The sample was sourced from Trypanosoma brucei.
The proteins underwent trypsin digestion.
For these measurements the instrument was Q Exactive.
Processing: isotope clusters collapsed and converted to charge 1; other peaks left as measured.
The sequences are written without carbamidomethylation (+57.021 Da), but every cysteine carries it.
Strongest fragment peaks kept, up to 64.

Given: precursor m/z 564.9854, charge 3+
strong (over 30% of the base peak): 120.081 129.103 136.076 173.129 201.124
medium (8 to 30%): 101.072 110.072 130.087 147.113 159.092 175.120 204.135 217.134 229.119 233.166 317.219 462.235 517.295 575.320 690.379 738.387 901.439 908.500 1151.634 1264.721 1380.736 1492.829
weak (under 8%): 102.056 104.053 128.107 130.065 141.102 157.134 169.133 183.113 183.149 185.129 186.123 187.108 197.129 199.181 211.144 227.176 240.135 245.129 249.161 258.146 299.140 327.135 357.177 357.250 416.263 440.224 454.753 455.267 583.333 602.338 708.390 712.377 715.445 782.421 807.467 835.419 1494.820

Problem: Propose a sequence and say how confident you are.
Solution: TVIDLSEKVN(deam)YLIGK
Confidence: 95%
Other possibilities: none in contention

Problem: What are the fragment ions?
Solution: 173.129 (a2+), 201.124 (b2+), 136.076 (Y immonium), 129.103 (y1-H2O+), 1492.829 (y13+), 204.135 (y2+), 1151.634 (y10+), 147.113 (y1+), 229.119 (internal ID), 1264.721 (y11+), 130.087 (y1-NH3+), 317.219 (y3+), 690.379 (y12++), 183.113 (b2-H2O+), 807.467 (y7+), 199.181 (internal LI-CO), 102.056 (E immonium), 186.123 (y2-H2O+), 240.135 (internal EK-H2O), 227.176 (internal LI), 258.146 (internal EK), 708.390 (y6+), 187.108 (y2-NH3+)